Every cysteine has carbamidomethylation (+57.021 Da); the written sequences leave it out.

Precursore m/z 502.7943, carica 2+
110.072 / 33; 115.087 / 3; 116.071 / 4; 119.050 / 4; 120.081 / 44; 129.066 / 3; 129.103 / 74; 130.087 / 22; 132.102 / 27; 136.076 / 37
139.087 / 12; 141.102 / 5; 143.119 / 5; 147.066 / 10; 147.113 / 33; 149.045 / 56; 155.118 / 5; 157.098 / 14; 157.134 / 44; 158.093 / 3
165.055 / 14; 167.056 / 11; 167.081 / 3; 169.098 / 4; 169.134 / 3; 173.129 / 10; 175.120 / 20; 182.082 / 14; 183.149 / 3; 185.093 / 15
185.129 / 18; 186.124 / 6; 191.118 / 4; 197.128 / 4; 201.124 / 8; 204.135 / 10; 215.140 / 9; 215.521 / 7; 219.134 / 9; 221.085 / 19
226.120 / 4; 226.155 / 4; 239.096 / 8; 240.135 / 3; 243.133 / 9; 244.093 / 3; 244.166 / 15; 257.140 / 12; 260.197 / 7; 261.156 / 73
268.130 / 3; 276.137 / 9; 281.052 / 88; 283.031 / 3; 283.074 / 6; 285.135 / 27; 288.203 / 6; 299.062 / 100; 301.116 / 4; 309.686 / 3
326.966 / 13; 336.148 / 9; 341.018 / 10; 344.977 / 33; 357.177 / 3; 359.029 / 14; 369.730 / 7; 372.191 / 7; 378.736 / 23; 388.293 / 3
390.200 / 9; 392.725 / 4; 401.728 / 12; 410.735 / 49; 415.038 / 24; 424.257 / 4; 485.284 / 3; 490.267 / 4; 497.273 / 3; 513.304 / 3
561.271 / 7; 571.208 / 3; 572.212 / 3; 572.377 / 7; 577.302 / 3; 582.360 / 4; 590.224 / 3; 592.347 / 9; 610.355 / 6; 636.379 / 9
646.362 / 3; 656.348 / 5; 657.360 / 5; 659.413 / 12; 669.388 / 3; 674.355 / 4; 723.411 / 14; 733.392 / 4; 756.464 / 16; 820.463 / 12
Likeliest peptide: LAPSTM[Oxidation]KIK
Assignment confidence: high, 99%
Alternatives: none in contention
Molecular formula: C44H81N11O13S | Calculated monoisotopic mass: 1003.5736 Da | Share of listed intensity explained: 26% | Cleavages seen: 6 of 8 | Measured neutral mass: 1003.574 Da | Peptide ends: one end was not made by the enzyme | Stretches of unproven order: L1-A2, T5-M6
Fragment assignments: y(1) 147.113; y(2) 260.197; y(3) 388.293; y(5) 636.379; y(6) 723.411; y(7) 820.463; y(7)++ 410.735; b(2) 185.129; y(1)-H2O 129.103; y(1)-NH3 130.087; y(5)-CH4SO 572.377; y(5)-H2O++ 309.686; y(6)-CH4SO 659.413; y(7)-CH4SO 756.464; y(7)-CH4SO++ 378.736; y(7)-H2O++ 401.728; a(2) 157.134

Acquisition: In terms of species, the sample is from Homo sapiens. NP-40 lysis, co-immunoprecipitation with anti-TFEB antibody and protein A/G beads, SDS-PAGE, in-gel alkylation and tryptic digestion; LC-MS/MS on Q Exactive, searched with Proteome Discoverer 1.4/Mascot for lysine monomethylation. Protein digestion was performed with trypsin. MS instrument: Q Exactive | fragmentation: HCD.